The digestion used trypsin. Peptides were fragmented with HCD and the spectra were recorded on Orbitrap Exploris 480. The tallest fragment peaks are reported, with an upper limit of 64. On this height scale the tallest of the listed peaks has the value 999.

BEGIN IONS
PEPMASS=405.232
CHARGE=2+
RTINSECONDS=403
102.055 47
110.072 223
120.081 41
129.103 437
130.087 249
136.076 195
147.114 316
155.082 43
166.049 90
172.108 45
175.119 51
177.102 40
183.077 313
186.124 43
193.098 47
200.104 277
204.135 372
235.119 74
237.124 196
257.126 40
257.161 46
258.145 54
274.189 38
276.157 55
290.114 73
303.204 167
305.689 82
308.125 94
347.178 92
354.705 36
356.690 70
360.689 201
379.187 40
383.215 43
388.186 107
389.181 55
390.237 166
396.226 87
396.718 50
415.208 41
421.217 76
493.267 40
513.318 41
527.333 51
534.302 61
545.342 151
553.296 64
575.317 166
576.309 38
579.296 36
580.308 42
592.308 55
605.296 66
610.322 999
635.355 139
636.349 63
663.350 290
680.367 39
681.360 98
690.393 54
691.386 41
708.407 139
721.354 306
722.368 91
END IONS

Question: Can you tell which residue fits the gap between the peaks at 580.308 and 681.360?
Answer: The residue mass of threonine (T) is 101.048, which matches the gap of 101.052.

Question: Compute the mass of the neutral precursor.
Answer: 808.449 Da [(m/z − 1.00728) × 2].

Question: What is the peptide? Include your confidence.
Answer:
1. KTYVNGK (0.90)

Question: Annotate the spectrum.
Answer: 147.114 y1; 204.135 y2; 580.308 y5; 681.360 y6; 663.350 b6; 129.103 y1-H2O; 130.087 y1-NH3; 186.124 y2-H2O; 635.355 a6; 396.226 p-H2O 2+; 396.718 p-NH3 2+; 136.076 Y immonium

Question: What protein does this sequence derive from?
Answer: Signal peptidase I (DEACI_2613, A0A8S0WGJ5), residues 107 to 113.

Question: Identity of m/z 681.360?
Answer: Peak m/z 681.360 -> y6: the last 6 residues (TYVNGK), charge 1+.

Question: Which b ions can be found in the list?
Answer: b6.

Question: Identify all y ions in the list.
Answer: y1, y2, y5 and y6.